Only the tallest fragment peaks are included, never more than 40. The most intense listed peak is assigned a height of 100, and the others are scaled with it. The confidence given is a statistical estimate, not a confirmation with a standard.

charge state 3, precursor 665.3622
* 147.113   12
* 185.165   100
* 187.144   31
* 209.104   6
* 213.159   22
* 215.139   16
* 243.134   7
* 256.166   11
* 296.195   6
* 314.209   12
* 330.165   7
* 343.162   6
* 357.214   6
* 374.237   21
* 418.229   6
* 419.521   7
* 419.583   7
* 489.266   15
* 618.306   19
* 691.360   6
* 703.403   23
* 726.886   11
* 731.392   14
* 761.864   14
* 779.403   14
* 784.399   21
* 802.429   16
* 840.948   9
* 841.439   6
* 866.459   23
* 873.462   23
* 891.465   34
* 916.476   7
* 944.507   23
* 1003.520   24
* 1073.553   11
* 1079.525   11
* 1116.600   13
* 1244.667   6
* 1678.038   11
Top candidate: VITLDAHQLHYTIDNLK
Estimated probability: 0.99
Alternative assignments: none in contention
Modifications: none
Chemical formula: C90H144N24O27
Monoisotopic mass: 1993.0633 Da
Precursor error: +0.7 ppm
Explained intensity: 68%
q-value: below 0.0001
Source protein: Titin (sls, Q9I7U4)
Protein's organism: Drosophila melanogaster
Observed mass: 1993.065 Da
Peaks accounted for:
* 147.113   12 = y1
* 185.165   100 = a2
* 187.144   31 = internal-IT-CO
* 209.104   6 = internal-AH
* 213.159   22 = b2
* 215.139   16 = internal-IT
* 243.134   7 = ?
* 256.166   11 = ?
* 296.195   6 = b3-H2O
* 314.209   12 = b3
* 330.165   7 = internal-TLD
* 343.162   6 = internal-IDN
* 357.214   6 = y3-NH3
* 374.237   21 = y3
* 418.229   6 = ?
* 419.521   7 = ?
* 419.583   7 = ?
* 489.266   15 = y4
* 618.306   19 = ?
* 691.360   6 = y11++
* 703.403   23 = y6
* 726.886   11 = y12++
* 731.392   14 = ?
* 761.864   14 = ?
* 779.403   14 = ?
* 784.399   21 = y13++
* 802.429   16 = ?
* 840.948   9 = y14++
* 841.439   6 = ?
* 866.459   23 = y7
* 873.462   23 = ?
* 891.465   34 = y15++
* 916.476   7 = ?
* 944.507   23 = ?
* 1003.520   24 = y8
* 1073.553   11 = ?
* 1079.525   11 = ?
* 1116.600   13 = y9
* 1244.667   6 = y10
* 1678.038   11 = ?
Another precursor seems to contribute: AALEAAAIAEAEAK/2 at m/z 664.86, with b3 at 256.166, y4 at 418.229, y6 at 618.306, y7 at 731.392, y8 at 802.429, y10 at 944.507, y11 at 1073.553

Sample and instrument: Sample species: Drosophila melanogaster. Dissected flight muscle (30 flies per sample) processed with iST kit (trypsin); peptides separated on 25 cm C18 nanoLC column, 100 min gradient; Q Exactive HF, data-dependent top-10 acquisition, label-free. The sample: material: flight muscle. Cleaved with trypsin. For these measurements the instrument was Q Exactive HF and fragmentation was done by HCD.